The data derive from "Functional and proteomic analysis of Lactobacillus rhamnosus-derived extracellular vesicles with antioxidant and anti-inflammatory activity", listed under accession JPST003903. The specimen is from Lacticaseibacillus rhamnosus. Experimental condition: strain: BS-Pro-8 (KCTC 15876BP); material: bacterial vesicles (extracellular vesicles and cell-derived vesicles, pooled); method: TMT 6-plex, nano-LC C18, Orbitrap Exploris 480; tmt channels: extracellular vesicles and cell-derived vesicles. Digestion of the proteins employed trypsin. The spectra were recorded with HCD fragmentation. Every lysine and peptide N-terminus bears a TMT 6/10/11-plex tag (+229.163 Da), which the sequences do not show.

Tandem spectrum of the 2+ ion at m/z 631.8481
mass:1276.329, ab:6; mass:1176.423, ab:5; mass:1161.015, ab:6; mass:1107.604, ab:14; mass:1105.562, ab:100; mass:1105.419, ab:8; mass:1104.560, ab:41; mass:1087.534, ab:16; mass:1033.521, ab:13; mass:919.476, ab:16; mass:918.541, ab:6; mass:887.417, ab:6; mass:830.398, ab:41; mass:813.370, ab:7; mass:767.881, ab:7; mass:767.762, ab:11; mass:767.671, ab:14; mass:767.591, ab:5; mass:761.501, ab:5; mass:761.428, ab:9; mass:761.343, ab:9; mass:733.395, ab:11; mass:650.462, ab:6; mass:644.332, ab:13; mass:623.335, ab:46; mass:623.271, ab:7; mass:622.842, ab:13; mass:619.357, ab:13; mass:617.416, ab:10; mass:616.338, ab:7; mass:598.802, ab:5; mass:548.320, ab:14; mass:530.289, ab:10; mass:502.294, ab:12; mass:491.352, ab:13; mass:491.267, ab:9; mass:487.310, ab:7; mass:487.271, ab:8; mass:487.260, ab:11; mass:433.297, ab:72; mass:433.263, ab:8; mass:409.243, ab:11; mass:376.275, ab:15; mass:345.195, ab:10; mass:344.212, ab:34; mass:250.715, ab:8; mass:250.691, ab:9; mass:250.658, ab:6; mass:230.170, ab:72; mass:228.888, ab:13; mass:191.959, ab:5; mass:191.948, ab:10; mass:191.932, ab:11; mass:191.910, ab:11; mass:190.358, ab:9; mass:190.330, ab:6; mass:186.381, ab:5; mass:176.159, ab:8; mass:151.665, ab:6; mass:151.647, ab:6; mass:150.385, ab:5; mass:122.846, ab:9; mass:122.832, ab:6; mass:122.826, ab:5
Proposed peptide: NWNADGK (secure)
Calculated mass: 1261.6821 Da
Bonds covered: 6 of 6
Precursor neutral mass: 1261.682 Da
What each peak is:
y1: 376.275
y2: 433.297
y3: 548.320
y4: 619.357
y5: 733.395
y6: 919.476
b1: 344.212
b2: 530.289
b3: 644.332
b5: 830.398
b6: 887.417
b5-NH3: 813.370
a2: 502.294
a3: 616.338
p-H2O^2: 622.842
p-NH3^2: 623.335
tag ion: 230.170